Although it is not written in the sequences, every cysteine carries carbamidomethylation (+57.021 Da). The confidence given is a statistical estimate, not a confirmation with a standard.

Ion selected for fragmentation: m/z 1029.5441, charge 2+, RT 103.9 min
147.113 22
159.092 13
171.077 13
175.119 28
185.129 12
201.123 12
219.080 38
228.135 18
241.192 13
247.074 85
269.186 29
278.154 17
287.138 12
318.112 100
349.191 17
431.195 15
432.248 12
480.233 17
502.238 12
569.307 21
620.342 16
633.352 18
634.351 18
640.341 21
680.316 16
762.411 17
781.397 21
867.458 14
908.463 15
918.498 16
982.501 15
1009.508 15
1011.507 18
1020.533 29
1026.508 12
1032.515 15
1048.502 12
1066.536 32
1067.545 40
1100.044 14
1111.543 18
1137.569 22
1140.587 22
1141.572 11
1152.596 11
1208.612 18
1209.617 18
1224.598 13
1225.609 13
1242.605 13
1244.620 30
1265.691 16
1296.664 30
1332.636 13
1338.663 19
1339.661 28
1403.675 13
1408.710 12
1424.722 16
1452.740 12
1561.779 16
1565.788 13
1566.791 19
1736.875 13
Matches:
#1 [Acetyl]-LLVEHQGVSFLLAEMAMK (confidence 0.75)
Labelled peaks:
ion	m/z
y1	147.113
a2	241.192
b2	269.186
y2	278.154
y3	349.191
y4	480.233
b11(2+)	633.352
b5	634.351
y6	680.316
b6	762.411
y14(2+)	781.397
b8	918.498
precursor-H2O(2+)	1020.533
y10	1140.587
b10	1152.596
b11	1265.691
y12	1296.664
y13	1424.722
y14	1561.779

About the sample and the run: The biological source of the sample is Mus musculus. Sample conditions: strain: C57BL/6; material: jejunum enterocytes. Peptides were produced with trypsin as the protease. Fragmentation was done with HCD.